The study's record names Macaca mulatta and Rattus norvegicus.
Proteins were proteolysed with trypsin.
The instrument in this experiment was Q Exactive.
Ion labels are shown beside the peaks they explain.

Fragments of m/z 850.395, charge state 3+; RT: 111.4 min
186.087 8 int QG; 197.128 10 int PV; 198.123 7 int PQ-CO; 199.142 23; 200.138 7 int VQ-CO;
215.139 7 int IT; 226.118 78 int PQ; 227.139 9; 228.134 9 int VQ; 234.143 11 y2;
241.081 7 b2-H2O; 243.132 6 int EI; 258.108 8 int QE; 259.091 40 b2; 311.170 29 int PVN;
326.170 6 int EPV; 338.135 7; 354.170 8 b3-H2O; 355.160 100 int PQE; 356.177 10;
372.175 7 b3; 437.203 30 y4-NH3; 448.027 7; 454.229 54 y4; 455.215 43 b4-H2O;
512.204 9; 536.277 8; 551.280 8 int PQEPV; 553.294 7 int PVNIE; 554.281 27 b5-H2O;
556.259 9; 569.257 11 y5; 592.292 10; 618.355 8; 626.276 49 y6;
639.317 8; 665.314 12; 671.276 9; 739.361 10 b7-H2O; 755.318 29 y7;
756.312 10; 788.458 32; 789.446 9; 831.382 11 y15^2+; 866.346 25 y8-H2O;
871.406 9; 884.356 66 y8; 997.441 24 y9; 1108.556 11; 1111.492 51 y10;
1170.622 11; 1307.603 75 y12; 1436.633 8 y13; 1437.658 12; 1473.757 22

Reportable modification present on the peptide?
No reportable modification.

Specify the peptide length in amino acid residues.
23 residues in total.

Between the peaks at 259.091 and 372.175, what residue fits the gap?
Difference 113.084, in line with leucine or isoleucine (L/I) (residue mass 113.084).

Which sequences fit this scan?
EEITVQGMPQEPVNIEEGDGYSK - near certain, 99%

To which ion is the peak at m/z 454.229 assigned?
The ion y4 gives the peak at m/z 454.229; it corresponds to the last 4 residues (GYSK), charge 1+.

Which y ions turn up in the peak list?
y2, y4, y5, y6, y7, y8, y9, y10, y12, y13 and y15.